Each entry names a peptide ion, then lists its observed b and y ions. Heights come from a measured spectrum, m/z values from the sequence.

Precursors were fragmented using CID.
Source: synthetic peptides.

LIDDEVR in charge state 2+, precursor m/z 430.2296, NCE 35
[175.119,0.01] <y1>; [227.175,0.24] <b2>; [274.187,0.03] <y2>; [317.146,0.01] <y5^2+>; [342.202,0.03] <b3>; [373.688,0.01] <y6^2+>; [403.230,0.01] <y3>; [457.229,0.01] <b4>; [518.257,0.04] <y4>; [586.272,0.01] <b5>
[633.284,1.00] <y5>; [685.340,0.01] <b6>; [746.368,0.05] <y6>

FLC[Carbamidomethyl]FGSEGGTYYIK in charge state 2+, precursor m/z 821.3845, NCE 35
[260.197,0.04] <y2>; [261.160,0.04] <b2>; [401.211,0.01] <y7^2+>; [421.190,0.27] <b3>; [423.260,0.12] <y3>; [509.248,0.01] <y9^2+>; [568.259,0.06] <b4>; [586.324,0.11] <y4>; [611.293,0.01] <y11^2+>; [625.280,0.06] <b5>
[687.371,0.06] <y5>; [691.308,1.00] <y12^2+>; [712.312,0.05] <b6>; [744.393,0.15] <y6>; [747.850,0.04] <y13^2+>; [801.414,0.52] <y7>; [841.355,0.07] <b7>; [898.376,0.05] <b8>; [930.457,0.26] <y8>; [955.398,0.02] <b9>
[1017.489,0.28] <y9>; [1056.446,0.10] <b10>; [1074.510,0.78] <y10>; [1219.509,0.05] <b11>; [1221.579,0.60] <y11>; [1381.609,0.24] <y12>; [1382.572,0.19] <b12>; [1494.693,0.01] <y13>; [1495.656,0.10] <b13>

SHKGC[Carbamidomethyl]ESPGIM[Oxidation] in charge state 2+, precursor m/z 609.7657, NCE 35
[225.098,0.14] <b2>; [279.137,0.06] <y2>; [336.159,0.03] <y3>; [350.148,0.01] <b6^2+>; [353.193,0.07] <b3>; [410.215,0.08] <b4>; [433.212,0.97] <y4>; [442.190,0.02] <b8^2+>; [470.701,0.06] <b9^2+>; [520.244,0.34] <y5>
[527.243,1.00] <b10^2+>; [566.250,0.09] <y10^2+>; [570.245,0.12] <b5>; [649.286,0.02] <y6>; [699.288,0.39] <b6>; [786.320,0.77] <b7>; [809.317,0.02] <y7>; [866.338,0.12] <y8>; [883.373,0.04] <b8>; [940.394,0.09] <b9>
[994.433,0.24] <y9>; [1053.478,0.55] <b10>

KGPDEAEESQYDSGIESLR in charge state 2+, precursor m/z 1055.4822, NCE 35
[375.235,0.09] <y3>; [398.203,0.11] <b4>; [472.204,0.01] <b9^2+>; [504.278,0.10] <y4>; [520.256,0.01] <y9^2+>; [527.246,0.04] <b5>; [536.233,0.01] <b10^2+>; [584.286,0.01] <y10^2+>; [598.283,0.06] <b6>; [617.362,0.04] <y5>
[617.765,0.04] <b11^2+>; [627.802,0.01] <y11^2+>; [674.383,0.11] <y6>; [675.278,0.03] <b12^2+>; [692.323,0.02] <y12^2+>; [727.326,0.09] <b7>; [747.305,0.01] <b14^2+>; [761.415,1.00] <y7>; [792.363,0.01] <y14^2+>; [803.847,0.02] <b15^2+>
[856.368,0.16] <b8>; [868.368,0.01] <b16^2+>; [876.442,0.27] <y8>; [911.884,0.02] <b17^2+>; [914.398,0.01] <y16^2+>; [943.400,0.08] <b9>; [962.924,0.14] <y17^2+>; [968.426,0.02] <b18^2+>; [991.435,0.74] <y18^2+>; [1039.505,0.32] <y9>
[1071.459,0.06] <b10>; [1167.564,0.16] <y10>; [1234.522,0.10] <b11>; [1254.596,0.54] <y11>; [1349.549,0.57] <b12>; [1383.639,0.34] <y12>; [1436.581,0.04] <b13>; [1493.603,0.01] <b14>; [1512.681,0.24] <y13>; [1583.718,0.26] <y14>
[1606.687,0.07] <b15>; [1712.761,0.26] <y15>; [1735.729,0.06] <b16>; [1822.761,0.01] <b17>; [1827.788,0.02] <y16>; [1924.841,0.03] <y17>; [1935.845,0.04] <b18>; [1981.862,0.03] <y18>

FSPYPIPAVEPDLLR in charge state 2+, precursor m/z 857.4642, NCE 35
[332.160,0.01] <b3>; [401.287,0.02] <y3>; [495.224,0.07] <b4>; [505.287,0.09] <y9^2+>; [516.314,0.01] <y4>; [592.277,0.01] <b5>; [610.356,0.12] <y11^2+>; [613.367,0.07] <y5>; [691.888,0.01] <y12^2+>; [705.361,0.25] <b6>
[740.414,1.00] <y13^2+>; [742.409,0.08] <y6>; [783.930,0.04] <y14^2+>; [802.413,0.01] <b7>; [841.478,0.04] <y7>; [873.451,0.01] <b8>; [912.515,0.01] <y8>; [972.519,0.05] <b9>; [1009.568,0.80] <y9>; [1101.562,0.04] <b10>
[1122.652,0.03] <y10>; [1219.704,0.67] <y11>; [1313.641,0.01] <b12>; [1382.768,0.02] <y12>; [1426.725,0.01] <b13>; [1479.821,0.01] <y13>; [1539.809,0.01] <b14>

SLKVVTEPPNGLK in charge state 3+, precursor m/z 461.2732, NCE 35
[147.113,0.01] <y1>; [159.113,0.01] <y3^2+>; [165.113,0.01] <b3^2+>; [201.123,0.06] <b2>; [216.134,0.02] <y4^2+>; [260.197,0.01] <y2>; [264.181,0.01] <b5^2+>; [264.661,0.01] <y5^2+>; [313.187,1.00] <y6^2+>; [314.705,0.05] <b6^2+>
[317.218,0.01] <y3>; [329.218,0.02] <b3>; [377.708,0.03] <y7^2+>; [379.226,0.30] <b7^2+>; [427.753,0.06] <b8^2+>; [428.232,0.09] <y8^2+>; [428.287,0.09] <b4>; [431.261,0.02] <y4>; [476.279,0.01] <b9^2+>; [527.301,0.10] <y10^2+>
[527.355,0.10] <b5>; [528.314,0.14] <y5>; [533.301,0.01] <b10^2+>; [561.811,0.02] <b11^2+>; [591.348,0.21] <y11^2+>; [618.353,0.02] <b12^2+>; [625.367,0.63] <y6>; [628.403,0.07] <b6>; [754.409,0.04] <y7>; [757.445,0.32] <b7>
[855.457,0.01] <y8>; [954.525,0.01] <y9>; [1053.594,0.01] <y10>

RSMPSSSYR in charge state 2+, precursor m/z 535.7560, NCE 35
[175.119,0.69] <y1>; [244.140,0.10] <b2>; [280.136,0.08] <b5^2+>; [338.182,0.15] <y2>; [348.669,0.13] <y6^2+>; [367.169,0.02] <b7^2+>; [375.181,0.22] <b3>; [414.189,0.35] <y7^2+>; [448.700,0.22] <b8^2+>; [472.234,0.40] <b4>
[512.246,1.00] <y4>; [559.266,0.03] <b5>; [599.278,0.16] <y5>; [696.331,0.51] <y6>; [733.330,0.26] <b7>; [827.372,0.28] <y7>; [896.393,0.85] <b8>; [914.404,0.49] <y8>

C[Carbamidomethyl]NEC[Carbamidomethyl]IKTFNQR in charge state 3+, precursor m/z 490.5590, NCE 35
[152.092,0.01] <y2^2+>; [175.119,0.03] <y1>; [209.114,0.01] <y3^2+>; [275.081,0.12] <b2>; [282.648,0.02] <y4^2+>; [303.178,0.05] <y2>; [333.172,0.09] <y5^2+>; [397.219,0.33] <y6^2+>; [403.170,0.02] <b6^2+>; [404.123,0.11] <b3>
[417.220,0.37] <y3>; [453.694,0.21] <b7^2+>; [453.761,0.21] <y7^2+>; [527.228,0.01] <b8^2+>; [533.777,0.37] <y8^2+>; [564.154,0.33] <b4>; [564.289,0.33] <y4>; [598.298,1.00] <y9^2+>; [648.279,0.04] <b10^2+>; [655.320,0.41] <y10^2+>
[665.337,0.50] <y5>; [677.238,0.10] <b5>; [793.432,0.07] <y6>; [805.333,0.03] <b6>; [906.381,0.01] <b7>; [906.516,0.01] <y7>; [1066.546,0.01] <y8>; [1167.492,0.01] <b9>

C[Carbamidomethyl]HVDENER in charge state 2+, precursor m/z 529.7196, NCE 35
[175.119,0.06] <y1>; [256.600,0.01] <b4^2+>; [298.097,0.62] <b2>; [304.162,0.03] <y2>; [381.175,0.04] <y6^2+>; [397.165,0.34] <b3>; [418.204,0.17] <y3>; [442.664,0.03] <b7^2+>; [449.704,0.34] <y7^2+>; [512.192,0.71] <b4>
[547.247,0.31] <y4>; [641.235,0.06] <b5>; [662.274,0.77] <y5>; [755.278,0.02] <b6>; [761.342,1.00] <y6>; [884.320,0.06] <b7>

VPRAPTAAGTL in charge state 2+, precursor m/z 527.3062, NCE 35
[197.128,0.01] <b2>; [233.150,0.10] <y2>; [261.163,0.01] <b5^2+>; [290.171,0.07] <y3>; [311.687,0.01] <b6^2+>; [347.206,0.01] <b7^2+>; [353.230,0.06] <b3>; [361.208,0.05] <y4>; [382.724,0.05] <b8^2+>; [411.235,0.08] <b9^2+>
[424.267,0.07] <b4>; [432.245,0.03] <y5>; [461.759,1.00] <b10^2+>; [477.772,0.18] <y10^2+>; [521.319,0.01] <b5>; [533.293,0.01] <y6>; [622.367,0.07] <b6>; [630.346,0.05] <y7>; [693.404,0.32] <b7>; [701.383,0.06] <y8>
[764.441,0.44] <b8>; [821.463,0.30] <b9>; [857.484,0.03] <y9>; [922.510,0.07] <b10>; [954.537,0.01] <y10>

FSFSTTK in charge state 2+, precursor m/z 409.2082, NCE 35
[147.113,0.01] <y1>; [235.108,0.37] <b2>; [248.160,0.01] <y2>; [292.158,0.02] <y5^2+>; [335.674,0.01] <y6^2+>; [349.208,0.03] <y3>; [382.176,0.01] <b3>; [436.240,0.13] <y4>; [469.208,0.01] <b4>; [570.256,0.01] <b5>
[583.309,1.00] <y5>; [670.341,0.30] <y6>; [671.304,0.09] <b6>

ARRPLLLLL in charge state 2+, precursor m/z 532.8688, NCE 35
[228.146,0.04] <b2>; [241.153,0.01] <b4^2+>; [245.186,0.13] <y2>; [297.695,0.05] <b5^2+>; [354.237,0.14] <b6^2+>; [358.270,0.01] <y3>; [384.247,0.17] <b3>; [410.779,0.60] <b7^2+>; [467.321,1.00] <b8^2+>; [471.354,0.01] <y4>
[481.299,0.02] <b4>; [497.350,0.03] <y8^2+>; [584.438,0.01] <y5>; [594.383,0.03] <b5>; [681.491,0.08] <y6>; [707.468,0.03] <b6>; [820.552,0.08] <b7>; [837.592,0.14] <y7>; [933.636,0.04] <b8>

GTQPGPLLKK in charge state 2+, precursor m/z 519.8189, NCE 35
[147.113,0.01] <y1>; [159.076,0.01] <b2>; [275.208,0.04] <y2>; [287.135,0.02] <b3>; [299.718,0.01] <y5^2+>; [328.229,0.01] <y6^2+>; [376.755,0.02] <y7^2+>; [384.188,0.01] <b4>; [388.292,0.02] <y3>; [440.784,0.05] <y8^2+>
[441.209,0.05] <b5>; [446.766,0.01] <b9^2+>; [491.308,0.02] <y9^2+>; [538.262,0.01] <b6>; [598.429,0.03] <y5>; [651.346,0.01] <b7>; [655.450,0.06] <y6>; [752.503,1.00] <y7>; [764.430,0.04] <b8>; [880.561,0.02] <y8>
[892.525,0.03] <b9>; [981.609,0.01] <y9>